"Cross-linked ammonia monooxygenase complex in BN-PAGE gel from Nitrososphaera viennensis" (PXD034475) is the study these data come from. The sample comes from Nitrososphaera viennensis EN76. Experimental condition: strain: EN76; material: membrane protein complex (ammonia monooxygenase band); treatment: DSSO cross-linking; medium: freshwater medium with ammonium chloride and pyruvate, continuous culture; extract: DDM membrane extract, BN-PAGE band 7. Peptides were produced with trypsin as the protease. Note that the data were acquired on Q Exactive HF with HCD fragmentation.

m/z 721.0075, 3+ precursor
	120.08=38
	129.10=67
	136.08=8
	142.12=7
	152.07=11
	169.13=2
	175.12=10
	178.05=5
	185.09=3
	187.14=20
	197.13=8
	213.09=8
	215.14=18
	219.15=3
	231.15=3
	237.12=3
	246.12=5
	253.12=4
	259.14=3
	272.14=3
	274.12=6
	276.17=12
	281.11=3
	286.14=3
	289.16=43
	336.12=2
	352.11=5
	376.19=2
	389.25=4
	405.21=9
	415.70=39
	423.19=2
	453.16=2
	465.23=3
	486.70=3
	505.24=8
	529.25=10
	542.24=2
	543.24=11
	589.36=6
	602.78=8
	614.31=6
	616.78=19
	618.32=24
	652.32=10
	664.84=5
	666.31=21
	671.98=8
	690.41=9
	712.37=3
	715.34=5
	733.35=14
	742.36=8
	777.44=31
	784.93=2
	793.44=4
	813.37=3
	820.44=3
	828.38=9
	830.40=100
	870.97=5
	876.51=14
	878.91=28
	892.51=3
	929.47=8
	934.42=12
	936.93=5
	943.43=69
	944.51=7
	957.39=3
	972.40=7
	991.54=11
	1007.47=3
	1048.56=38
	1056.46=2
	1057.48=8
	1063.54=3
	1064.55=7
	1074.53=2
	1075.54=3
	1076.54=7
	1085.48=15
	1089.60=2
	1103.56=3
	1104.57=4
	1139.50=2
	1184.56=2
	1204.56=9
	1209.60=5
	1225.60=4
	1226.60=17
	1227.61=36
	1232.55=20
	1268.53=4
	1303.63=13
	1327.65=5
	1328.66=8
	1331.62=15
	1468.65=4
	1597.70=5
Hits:
* FKETGDNTGIFVPDITDNR with a sodium ion in place of a proton (+21.982 Da) (unlocalised)	90%
Source protein: Uncharacterized protein (NVIE_016740, A0A060HS03)
Observed mass: 2160.001 Da
Matched peaks:
120.08 → immonium F
169.13 → internal-VP-CO
175.12 → y1
185.09 → internal-PD-CO
187.14 → internal-IT-CO
197.13 → internal-VP
213.09 → internal-PD
215.14 → internal-IT
259.14 → b2-NH3
272.14 → y2-NH3
276.17 → b2
289.16 → y2
405.21 → b3
415.70 → y7^2
465.23 → y8^2
486.70 → b9^2
505.24 → y4
542.24 → internal-PDITD
543.24 → b10^2
616.78 → b11^2
618.32 → y5
666.31 → b12^2
671.98 → y18^3
715.34 → prec-NH3^3
733.35 → y6
813.37 → y7-NH3
828.38 → y15^2
830.40 → y7
878.91 → y16^2
929.47 → y8
934.42 → y17-H2O^2
936.93 → b17^2
943.43 → y17^2
972.40 → b9
1007.47 → y18^2
1057.48 → a10
1076.54 → y9
1085.48 → b10
1204.56 → a11
1232.55 → b11
1303.63 → a12
1331.62 → b12